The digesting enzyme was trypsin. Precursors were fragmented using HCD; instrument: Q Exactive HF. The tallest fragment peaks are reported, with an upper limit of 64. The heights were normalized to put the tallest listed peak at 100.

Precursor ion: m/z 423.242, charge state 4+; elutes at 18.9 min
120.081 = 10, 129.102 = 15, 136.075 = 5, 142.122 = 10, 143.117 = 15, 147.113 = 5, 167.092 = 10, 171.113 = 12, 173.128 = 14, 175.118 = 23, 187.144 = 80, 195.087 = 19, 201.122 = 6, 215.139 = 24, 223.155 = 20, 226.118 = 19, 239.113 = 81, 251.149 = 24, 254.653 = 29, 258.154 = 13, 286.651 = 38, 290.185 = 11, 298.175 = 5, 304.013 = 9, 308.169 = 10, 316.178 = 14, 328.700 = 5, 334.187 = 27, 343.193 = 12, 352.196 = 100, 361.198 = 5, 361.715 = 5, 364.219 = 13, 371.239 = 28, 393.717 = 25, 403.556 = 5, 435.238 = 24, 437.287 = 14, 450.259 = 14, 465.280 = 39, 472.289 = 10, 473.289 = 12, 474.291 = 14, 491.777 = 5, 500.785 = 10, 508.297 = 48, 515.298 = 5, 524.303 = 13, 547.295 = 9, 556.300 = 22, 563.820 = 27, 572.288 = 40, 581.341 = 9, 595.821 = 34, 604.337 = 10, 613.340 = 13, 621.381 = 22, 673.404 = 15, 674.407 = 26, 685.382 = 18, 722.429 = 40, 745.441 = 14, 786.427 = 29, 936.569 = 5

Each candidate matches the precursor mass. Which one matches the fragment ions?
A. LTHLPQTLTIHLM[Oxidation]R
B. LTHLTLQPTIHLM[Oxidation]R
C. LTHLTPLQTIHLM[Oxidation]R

LTHLPQTLTIHLM[Oxidation]R (A). How many b and y ions does each candidate match? 15 for A, 12 for B and 12 for C.

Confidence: 0.99
Fragment ions: 175.118: y1, 187.144: a2, 215.139: b2, 223.155: int. HL-CO, 226.118: int. PQ, 239.113: int. TH, 251.149: int. HL, 254.653: y4-CH4SO 2+, 258.154: y2-CH4SO, 286.651: y4 2+, 334.187: y8 3+, 343.193: y5 2+, 352.196: b3, 371.239: y3-CH4SO, 393.717: y6 2+, 435.238: y3, 437.287: a4, 450.259: y7 2+, 465.280: b4, 491.777: y8-H2O 2+, 500.785: y8 2+, 508.297: y4-CH4SO, 556.300: y9-NH3 2+, 572.288: y4, 581.341: y10-CH4SO 2+, 604.337: y10-H2O 2+, 613.340: y10 2+, 621.381: y5-CH4SO, 685.382: y5, 722.429: y6-CH4SO, 786.427: y6